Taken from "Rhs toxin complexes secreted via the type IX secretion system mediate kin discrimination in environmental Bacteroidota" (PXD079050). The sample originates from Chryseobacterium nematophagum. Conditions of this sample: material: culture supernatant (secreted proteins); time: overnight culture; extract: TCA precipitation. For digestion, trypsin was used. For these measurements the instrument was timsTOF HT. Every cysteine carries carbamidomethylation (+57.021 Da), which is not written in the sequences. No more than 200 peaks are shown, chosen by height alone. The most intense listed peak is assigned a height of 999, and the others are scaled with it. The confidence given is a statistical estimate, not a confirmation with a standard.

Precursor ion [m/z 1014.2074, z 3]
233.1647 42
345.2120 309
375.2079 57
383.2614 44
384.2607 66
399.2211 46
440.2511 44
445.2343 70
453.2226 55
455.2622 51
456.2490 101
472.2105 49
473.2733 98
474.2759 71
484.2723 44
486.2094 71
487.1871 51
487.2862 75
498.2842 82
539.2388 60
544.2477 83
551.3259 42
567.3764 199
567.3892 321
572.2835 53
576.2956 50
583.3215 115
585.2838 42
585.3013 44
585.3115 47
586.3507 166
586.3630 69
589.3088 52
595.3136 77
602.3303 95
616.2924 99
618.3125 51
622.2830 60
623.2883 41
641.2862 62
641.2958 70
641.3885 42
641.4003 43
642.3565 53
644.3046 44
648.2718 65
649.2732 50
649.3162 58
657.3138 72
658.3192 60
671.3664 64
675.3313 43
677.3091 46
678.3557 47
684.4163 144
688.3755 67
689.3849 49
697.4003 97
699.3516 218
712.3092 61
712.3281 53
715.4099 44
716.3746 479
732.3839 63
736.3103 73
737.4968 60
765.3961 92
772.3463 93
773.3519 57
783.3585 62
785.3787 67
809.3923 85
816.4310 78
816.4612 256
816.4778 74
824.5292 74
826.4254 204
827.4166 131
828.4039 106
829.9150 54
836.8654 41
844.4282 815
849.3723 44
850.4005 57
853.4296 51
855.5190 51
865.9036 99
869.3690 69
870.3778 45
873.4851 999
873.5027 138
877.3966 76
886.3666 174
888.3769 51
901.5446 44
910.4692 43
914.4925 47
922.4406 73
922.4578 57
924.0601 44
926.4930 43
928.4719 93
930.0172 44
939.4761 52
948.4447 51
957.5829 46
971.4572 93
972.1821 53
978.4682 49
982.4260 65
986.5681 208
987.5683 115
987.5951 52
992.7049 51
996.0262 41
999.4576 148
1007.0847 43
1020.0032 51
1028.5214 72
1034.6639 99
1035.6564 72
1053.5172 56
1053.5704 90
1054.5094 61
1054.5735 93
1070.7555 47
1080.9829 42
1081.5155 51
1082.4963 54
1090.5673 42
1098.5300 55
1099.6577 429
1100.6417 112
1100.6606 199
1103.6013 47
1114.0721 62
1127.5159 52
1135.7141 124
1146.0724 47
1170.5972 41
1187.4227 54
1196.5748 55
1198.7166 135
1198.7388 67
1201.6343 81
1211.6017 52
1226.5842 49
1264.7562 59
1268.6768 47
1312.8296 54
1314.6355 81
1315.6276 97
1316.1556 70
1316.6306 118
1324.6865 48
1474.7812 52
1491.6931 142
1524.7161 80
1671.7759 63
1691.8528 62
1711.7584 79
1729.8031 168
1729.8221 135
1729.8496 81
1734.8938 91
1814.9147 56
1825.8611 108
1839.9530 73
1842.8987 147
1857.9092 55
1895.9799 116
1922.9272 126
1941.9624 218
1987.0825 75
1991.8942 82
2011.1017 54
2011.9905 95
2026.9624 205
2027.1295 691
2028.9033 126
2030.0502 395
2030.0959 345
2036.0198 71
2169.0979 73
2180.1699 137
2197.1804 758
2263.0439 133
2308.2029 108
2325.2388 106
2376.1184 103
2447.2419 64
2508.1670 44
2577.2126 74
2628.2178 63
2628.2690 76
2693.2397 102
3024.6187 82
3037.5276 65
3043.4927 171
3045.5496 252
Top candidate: LAGGGNFVQPLM[Oxidation]ADNNGGLVLLGMVIQPTK
Confidence in the match: strong
Modified residues: oxidation on M12 | Elemental formula: C134H222N36O40S2 | Calculated monoisotopic mass: 3039.5885 Da | Precursor mass error: +3.9 ppm | Protein: G-D-S-L family lipolytic protein (D1632_02815, A0A3M7LH98) | Measured neutral mass: 3039.600 Da
Fragment annotation:
y3 345.21
y4 473.27
y5 586.35
y7 816.46
y8 873.49
y9 986.57
y10 1099.66
y11 1198.72
y21 2197.18
y22 2325.24
b8 716.37
b9 844.43
b11 1054.57
b18 1729.80
b19 1842.90
b20 1941.96
y4-H2O 455.26
y4-NH3 456.25
y21-NH3 2180.17
y21-NH3 2+ 1090.57
y22-NH3 2308.20
b8-NH3 699.35
b9-H2O 826.43
b9-NH3 827.42
b18-H2O 1711.76
b19-NH3 1825.86
a8 688.38
int IQPT 440.25
int PLM[Oxidation]AD 544.25
a8 isotope 689.38
y9 isotope 987.57
y10 isotope 1100.66
Probable co-eluting peptide: GLGFNLYETPLSGIPPILK [z=2] - y5 567.39, b6 602.33, y7 737.50, b7 765.40, y8 824.53, y10 1034.66, y11 1135.71, y12 1264.76